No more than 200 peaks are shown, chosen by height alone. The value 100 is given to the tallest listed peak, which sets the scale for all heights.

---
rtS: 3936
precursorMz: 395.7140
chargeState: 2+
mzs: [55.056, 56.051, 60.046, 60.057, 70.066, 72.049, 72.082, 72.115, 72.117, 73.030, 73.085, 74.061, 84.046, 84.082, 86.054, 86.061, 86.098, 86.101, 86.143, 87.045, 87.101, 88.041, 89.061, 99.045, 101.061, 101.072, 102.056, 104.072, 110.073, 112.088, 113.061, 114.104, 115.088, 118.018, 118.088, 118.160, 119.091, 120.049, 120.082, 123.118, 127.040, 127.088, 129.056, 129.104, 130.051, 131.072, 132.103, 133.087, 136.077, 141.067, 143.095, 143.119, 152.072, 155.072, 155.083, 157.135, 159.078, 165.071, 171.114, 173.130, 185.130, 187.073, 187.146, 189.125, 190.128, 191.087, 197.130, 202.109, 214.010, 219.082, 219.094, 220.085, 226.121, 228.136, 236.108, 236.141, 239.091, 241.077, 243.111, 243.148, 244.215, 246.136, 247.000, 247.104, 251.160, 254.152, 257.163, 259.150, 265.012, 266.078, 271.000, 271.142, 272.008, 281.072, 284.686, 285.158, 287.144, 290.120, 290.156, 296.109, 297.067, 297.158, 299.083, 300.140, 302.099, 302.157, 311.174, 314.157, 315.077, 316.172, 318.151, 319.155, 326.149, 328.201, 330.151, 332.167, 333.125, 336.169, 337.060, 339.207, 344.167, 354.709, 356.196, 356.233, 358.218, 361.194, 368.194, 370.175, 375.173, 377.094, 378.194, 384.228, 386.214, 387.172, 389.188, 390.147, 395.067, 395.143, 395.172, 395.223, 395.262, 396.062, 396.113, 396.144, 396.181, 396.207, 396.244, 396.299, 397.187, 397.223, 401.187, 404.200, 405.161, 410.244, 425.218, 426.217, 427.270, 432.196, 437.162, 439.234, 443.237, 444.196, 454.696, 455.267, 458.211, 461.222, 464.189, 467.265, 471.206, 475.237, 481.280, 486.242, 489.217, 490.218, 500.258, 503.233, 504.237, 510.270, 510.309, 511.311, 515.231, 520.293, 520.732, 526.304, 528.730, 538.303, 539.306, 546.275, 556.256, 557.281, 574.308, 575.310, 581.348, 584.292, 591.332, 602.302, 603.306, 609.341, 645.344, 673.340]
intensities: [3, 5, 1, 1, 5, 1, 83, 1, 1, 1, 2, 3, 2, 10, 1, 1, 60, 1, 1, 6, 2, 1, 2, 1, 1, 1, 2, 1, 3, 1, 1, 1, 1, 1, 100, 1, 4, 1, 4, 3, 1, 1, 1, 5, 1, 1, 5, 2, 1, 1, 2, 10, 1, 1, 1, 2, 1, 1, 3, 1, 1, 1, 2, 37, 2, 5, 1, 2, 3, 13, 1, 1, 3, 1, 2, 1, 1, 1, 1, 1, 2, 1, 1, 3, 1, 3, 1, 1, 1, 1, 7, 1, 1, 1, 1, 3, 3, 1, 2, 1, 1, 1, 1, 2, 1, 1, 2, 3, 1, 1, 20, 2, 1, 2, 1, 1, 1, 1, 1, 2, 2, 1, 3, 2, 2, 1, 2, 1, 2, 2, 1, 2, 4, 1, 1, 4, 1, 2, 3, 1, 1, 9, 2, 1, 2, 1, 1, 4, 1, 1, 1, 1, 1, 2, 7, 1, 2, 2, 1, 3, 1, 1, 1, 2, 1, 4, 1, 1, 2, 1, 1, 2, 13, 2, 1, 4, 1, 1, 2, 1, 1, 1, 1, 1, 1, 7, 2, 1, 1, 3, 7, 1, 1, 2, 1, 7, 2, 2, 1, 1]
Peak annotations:
y_1 +V	118.09
y_2 +A	189.13
b_2 +M[Oxidation]A	219.08
b_3 +V	318.15
b_4 +G	375.17
b_5 +G	432.20
b_6 +G	489.22
b_7 +L	602.30
b_8 +A	673.34
y_2-H2O	171.11
b_2-CH4SO	155.08
b_3-CH4SO	254.15
b_3-H2O	300.14
b_4-CH4SO	311.17
b_5-CH4SO	368.19
b_6-CH4SO	425.22
b_6-H2O	471.21
b_7-CH4SO	538.30
b_7-H2O	584.29
b_8-CH4SO	609.34
a_1	120.05
a_2	191.09
a_3	290.16
a_5	404.20
a_6	461.22
a_7	574.31
a_8	645.34
internal-LA-CO	157.14
internal-LA	185.13
internal-AVG	228.14
internal-VGGG	271.14
internal-AVGG	285.16
immonium V	72.08
immonium L/I	86.10
y_1 isotope	119.09
y_2 isotope	190.13
b_2 isotope	220.09
b_3 isotope	319.16
b_6-CH4SO isotope	426.22
b_6 isotope	490.22
b_7-CH4SO isotope	539.31
a_7 isotope	575.31
b_7 isotope	603.31
Proposed sequence: M[Oxidation]AVGGGLAV, 99%
Modifications: oxidation on M1
Molecular formula: C33H59N9O11S
Monoisotopic mass: 789.4055 Da
Bond coverage: 7 of 8
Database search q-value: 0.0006
Protein match: Interferon alpha-inducible protein 6 (IFI6, P09912)
Species: Homo sapiens
Residues the ladder does not order: M1-A2

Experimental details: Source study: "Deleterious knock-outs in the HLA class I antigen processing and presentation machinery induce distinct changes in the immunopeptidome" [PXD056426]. The specimen is from Homo sapiens. Experimental condition: strain: HAP1; material: cultured cells; extract: HLA class I immunopeptides (W6/32 immunoprecipitation). Proteolytic digestion was not part of the sample preparation. The mass spectrometer used was Q Exactive HF, with HCD as the fragmentation method.